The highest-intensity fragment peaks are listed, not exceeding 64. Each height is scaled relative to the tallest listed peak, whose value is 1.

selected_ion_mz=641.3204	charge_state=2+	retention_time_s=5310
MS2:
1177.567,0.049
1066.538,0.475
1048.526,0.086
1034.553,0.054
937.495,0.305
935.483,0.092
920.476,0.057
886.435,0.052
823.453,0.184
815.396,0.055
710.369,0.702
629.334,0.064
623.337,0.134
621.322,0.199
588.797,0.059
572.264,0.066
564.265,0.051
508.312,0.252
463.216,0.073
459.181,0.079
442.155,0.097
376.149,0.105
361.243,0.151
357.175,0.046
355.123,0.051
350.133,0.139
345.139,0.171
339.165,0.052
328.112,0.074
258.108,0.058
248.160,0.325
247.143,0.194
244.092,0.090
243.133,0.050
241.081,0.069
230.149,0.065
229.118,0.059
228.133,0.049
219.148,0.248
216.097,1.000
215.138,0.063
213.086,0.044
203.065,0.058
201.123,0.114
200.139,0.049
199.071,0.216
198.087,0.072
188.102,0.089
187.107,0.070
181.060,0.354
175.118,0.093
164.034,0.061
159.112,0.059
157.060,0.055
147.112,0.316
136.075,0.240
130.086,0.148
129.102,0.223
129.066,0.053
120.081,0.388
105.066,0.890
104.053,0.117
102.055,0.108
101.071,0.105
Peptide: SQENISDFLTK - 99%
Calculated monoisotopic mass: 1280.6248 Da
Error: +1.1 ppm
Backbone bonds with an ion: 9 of 10
Taxon: Sparus aurata
Neutral mass: 1280.626 Da
Residues whose order the peaks leave open: S1-Q2
Marked peaks: b2 at 216.097, y6 at 710.369, y9 at 1066.538, immonium F at 120.081, y2 at 248.160, y1 at 147.112, y8 at 937.495, y4 at 508.312, y1-H2O at 129.102, b2-NH3 at 199.071, y7 at 823.453, b3 at 345.139, y3 at 361.243, y1-NH3 at 130.086, SDF internal at 350.133, y5 at 623.337, IS internal at 201.123, immonium E at 102.055, immonium Q at 101.071, b4-NH3 at 442.155, EN internal at 244.092, a2 at 188.102, y9-H2O at 1048.526, b4 at 459.181, b3-NH3 at 328.112, ISDF internal at 463.216, b2-H2O at 198.087, b5 at 572.264, y2-H2O at 230.149, LT internal at 215.138, y10-H2O^2+ at 588.797, QE internal at 258.108, SD internal at 203.065, y8-NH3 at 920.476, ENI-H2O internal at 339.165, NI internal at 228.133, NI-CO internal at 200.139, y10-NH3 at 1177.567, ENI internal at 357.175

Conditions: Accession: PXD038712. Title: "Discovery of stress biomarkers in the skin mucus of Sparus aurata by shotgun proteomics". Material from Sparus aurata was analysed. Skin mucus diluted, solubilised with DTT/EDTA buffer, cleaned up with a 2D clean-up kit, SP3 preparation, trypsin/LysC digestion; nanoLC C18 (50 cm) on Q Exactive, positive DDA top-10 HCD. Conditions of this sample: material: skin mucus; treatment: repeated net-handling. The protease here was trypsin. MS instrument: Q Exactive.